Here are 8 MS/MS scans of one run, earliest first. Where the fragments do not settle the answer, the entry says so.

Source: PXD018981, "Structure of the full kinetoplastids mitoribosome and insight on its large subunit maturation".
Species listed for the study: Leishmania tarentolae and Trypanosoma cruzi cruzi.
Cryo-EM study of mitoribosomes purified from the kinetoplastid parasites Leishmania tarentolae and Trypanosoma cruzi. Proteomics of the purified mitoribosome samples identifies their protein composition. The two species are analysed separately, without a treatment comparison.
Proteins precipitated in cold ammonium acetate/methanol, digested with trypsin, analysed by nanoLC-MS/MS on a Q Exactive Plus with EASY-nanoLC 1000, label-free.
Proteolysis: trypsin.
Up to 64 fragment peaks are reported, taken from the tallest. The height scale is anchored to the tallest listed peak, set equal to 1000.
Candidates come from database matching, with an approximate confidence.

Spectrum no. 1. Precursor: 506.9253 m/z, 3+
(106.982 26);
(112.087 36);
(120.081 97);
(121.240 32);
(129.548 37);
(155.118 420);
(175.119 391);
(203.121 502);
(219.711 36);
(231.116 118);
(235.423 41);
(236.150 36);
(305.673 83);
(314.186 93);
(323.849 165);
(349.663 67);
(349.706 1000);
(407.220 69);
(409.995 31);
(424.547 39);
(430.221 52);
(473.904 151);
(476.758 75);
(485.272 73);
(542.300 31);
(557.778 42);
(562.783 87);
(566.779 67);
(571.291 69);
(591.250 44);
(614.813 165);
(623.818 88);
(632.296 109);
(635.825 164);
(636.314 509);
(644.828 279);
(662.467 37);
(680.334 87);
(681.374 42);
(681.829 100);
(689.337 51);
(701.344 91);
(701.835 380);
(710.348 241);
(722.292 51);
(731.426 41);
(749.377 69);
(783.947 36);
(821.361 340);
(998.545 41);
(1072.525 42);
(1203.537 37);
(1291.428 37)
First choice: VMFGDRDAPAQRR
Assignment confidence: high, 99%
Also possible: none close
Precursor error: +1.3 ppm
What each peak is: 112.087 (imm. R-NH3) | 120.081 (imm. F) | 175.119 (y1) | 203.121 (a2) | 231.116 (b2) | 305.673 (y5-NH3++) | 314.186 (y5++) | 349.706 (y6++) | 407.220 (y7++) | 430.221 (y11+++) | 473.904 (y12+++) | 476.758 (y8-NH3++) | 485.272 (y8++) | 562.783 (y10-NH3++) | 571.291 (y10++) | 635.825 (y11-H2O++) | 636.314 (y11-NH3++) | 644.828 (y11++) | 681.374 (y6-NH3) | 701.344 (y12-H2O++) | 701.835 (y12-NH3++) | 710.348 (y12++) | 821.361 (b7)

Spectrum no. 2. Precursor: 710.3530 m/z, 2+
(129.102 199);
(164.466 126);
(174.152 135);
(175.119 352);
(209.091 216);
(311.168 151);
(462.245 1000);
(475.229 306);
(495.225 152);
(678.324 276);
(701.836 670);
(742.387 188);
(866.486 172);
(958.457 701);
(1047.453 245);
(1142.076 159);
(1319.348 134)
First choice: NKIDRDTDWTR
Assignment confidence: fairly high, 90%
Also possible: none close
Precursor error: +0.8 ppm
What each peak is: 175.119 (y1) | 462.245 (y3) | 475.229 (y7++) | 678.324 (y5) | 701.836 (precursor-NH3++) | 742.387 (b6) | 958.457 (b8) | 1047.453 (y8-NH3)

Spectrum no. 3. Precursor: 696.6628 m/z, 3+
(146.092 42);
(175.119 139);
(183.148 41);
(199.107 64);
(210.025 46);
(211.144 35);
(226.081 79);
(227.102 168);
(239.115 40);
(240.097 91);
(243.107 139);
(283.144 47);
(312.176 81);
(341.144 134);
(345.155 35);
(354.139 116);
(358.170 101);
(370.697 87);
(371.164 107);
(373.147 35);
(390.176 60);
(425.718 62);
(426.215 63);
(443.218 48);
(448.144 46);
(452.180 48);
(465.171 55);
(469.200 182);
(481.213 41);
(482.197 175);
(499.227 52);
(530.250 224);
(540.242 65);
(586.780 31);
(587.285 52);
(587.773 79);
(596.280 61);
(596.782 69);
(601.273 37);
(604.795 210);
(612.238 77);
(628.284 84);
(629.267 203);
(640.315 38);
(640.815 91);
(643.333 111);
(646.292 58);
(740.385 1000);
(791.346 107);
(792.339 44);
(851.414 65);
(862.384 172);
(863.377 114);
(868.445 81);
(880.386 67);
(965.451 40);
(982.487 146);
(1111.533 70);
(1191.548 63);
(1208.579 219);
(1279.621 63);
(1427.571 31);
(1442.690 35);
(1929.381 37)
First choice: QQNQFYAPENQPISMHR
Assignment confidence: high, 99%
Also possible: none close
Precursor error: +1.1 ppm
What each peak is: 175.119 (y1) | 183.148 (int PI-CO) | 199.107 (int PE-CO) | 211.144 (int PI) | 227.102 (int PE) | 239.115 (b2-H2O) | 240.097 (b2-NH3) | 243.107 (int QN) | 312.176 (y2) | 341.144 (int PEN) | 354.139 (b3-NH3) | 370.697 (y6++) | 371.164 (b3) | 390.176 (int NQF) | 425.718 (y7-H2O++) | 426.215 (y7-NH3++) | 443.218 (y3) | 469.200 (int PENQ) | 481.213 (b4-H2O) | 482.197 (b4-NH3) | 499.227 (b4) | 530.250 (y4) | 596.280 (y10-NH3++) | 596.782 (y10-NH3++ iso1) | 604.795 (y10++) | 628.284 (b5-H2O) | 629.267 (b5-NH3) | 640.315 (y11++) | 643.333 (y5) | 646.292 (b5) | 740.385 (y6) | 791.346 (b6-H2O) | 792.339 (b6-NH3) | 851.414 (y7-NH3) | 862.384 (b7-H2O) | 863.377 (b7-NH3) | 868.445 (y7) | 880.386 (b7) | 965.451 (y8-NH3) | 982.487 (y8) | 1111.533 (y9) | 1191.548 (y10-NH3) | 1208.579 (y10) | 1279.621 (y11) | 1442.690 (y12)

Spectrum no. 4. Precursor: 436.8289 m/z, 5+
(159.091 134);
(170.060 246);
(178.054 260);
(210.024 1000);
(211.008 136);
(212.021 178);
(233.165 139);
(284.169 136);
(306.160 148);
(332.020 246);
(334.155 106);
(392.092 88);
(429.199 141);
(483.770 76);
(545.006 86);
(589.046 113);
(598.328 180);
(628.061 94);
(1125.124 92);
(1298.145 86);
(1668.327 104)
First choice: WFIQPGHHPNPTGLTNVHK
Assignment confidence: low, 60%
Also possible: another sequence or form [low, 40%]
What each peak is: 159.091 (imm. W) | 284.169 (y2) | 306.160 (a2) | 334.155 (b2) | 429.199 (int PGHH) | 483.770 (y9++) | 598.328 (y5)

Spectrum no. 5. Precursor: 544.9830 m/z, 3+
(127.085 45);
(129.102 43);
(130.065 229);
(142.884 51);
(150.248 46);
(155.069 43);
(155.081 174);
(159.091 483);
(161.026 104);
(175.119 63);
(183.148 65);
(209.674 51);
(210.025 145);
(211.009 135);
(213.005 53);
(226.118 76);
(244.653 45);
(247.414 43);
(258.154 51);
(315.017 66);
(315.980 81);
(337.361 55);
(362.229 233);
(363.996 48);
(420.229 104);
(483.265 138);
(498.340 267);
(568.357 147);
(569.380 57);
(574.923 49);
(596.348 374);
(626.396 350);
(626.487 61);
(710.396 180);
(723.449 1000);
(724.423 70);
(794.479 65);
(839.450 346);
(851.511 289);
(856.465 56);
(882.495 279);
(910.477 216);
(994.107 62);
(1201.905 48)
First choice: RTPQLWGAPGAPIIR
Assignment confidence: high, 99%
Also possible: none close
Precursor error: +0.7 ppm
What each peak is: 127.085 (int PG-CO) | 155.081 (int PG) | 159.091 (imm. W) | 175.119 (y1) | 226.118 (int PQ) | 258.154 (b2) | 362.229 (y7++) | 420.229 (b7++) | 483.265 (b4) | 498.340 (y4) | 568.357 (a5) | 569.380 (y5) | 596.348 (b5) | 626.396 (y6) | 723.449 (y7) | 794.479 (y8) | 839.450 (b7) | 851.511 (y9) | 882.495 (a8) | 910.477 (b8)

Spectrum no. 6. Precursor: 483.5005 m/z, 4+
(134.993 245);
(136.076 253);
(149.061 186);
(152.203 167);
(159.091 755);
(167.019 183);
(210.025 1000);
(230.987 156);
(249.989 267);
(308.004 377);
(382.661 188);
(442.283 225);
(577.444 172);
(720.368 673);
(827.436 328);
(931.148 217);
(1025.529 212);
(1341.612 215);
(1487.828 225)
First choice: RVVSYDWPTPHFDALK
Assignment confidence: fairly high, 90%
Also possible: none close
Precursor error: -0.4 ppm
What each peak is: 136.076 (imm. Y) | 159.091 (imm. W) | 442.283 (b4) | 720.368 (b6) | 827.436 (y7) | 1025.529 (y9)

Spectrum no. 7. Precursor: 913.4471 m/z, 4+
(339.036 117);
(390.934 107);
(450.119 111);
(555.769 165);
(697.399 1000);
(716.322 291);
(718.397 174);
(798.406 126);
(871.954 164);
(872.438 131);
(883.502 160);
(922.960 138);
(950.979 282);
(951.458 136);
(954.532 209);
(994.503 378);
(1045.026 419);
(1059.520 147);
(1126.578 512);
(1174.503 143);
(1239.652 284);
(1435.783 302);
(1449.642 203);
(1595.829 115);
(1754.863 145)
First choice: QFIRSPNESSMGDITSGTFC[+57.0215]PVIGDASVPPEKAR
Assignment confidence: fairly high, 90%
Also possible: none close
Precursor error: +2.4 ppm
What each peak is: 697.399 (y6) | 716.322 (b13-H2O++) | 718.397 (y14++) | 798.406 (y15++) | 871.954 (y16++) | 883.502 (y8) | 950.979 (y18++) | 954.532 (y9) | 994.503 (y19++) | 1045.026 (y20++) | 1059.520 (b9) | 1126.578 (y11) | 1239.652 (y12) | 1435.783 (y14) | 1449.642 (b13) | 1595.829 (y15)

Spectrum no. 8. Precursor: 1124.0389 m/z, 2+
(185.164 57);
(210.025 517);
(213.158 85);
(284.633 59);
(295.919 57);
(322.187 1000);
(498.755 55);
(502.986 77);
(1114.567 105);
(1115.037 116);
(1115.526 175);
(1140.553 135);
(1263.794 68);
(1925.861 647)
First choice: IVMNENYSRPSFWVSDFR
Assignment confidence: low, 60%
Also possible: another sequence or form [low, 40%]
What each peak is: 185.164 (a2) | 213.158 (b2) | 322.187 (y2) | 1115.037 (precursor-H2O++) | 1115.526 (precursor-NH3++) | 1140.553 (y9) | 1925.861 (b16)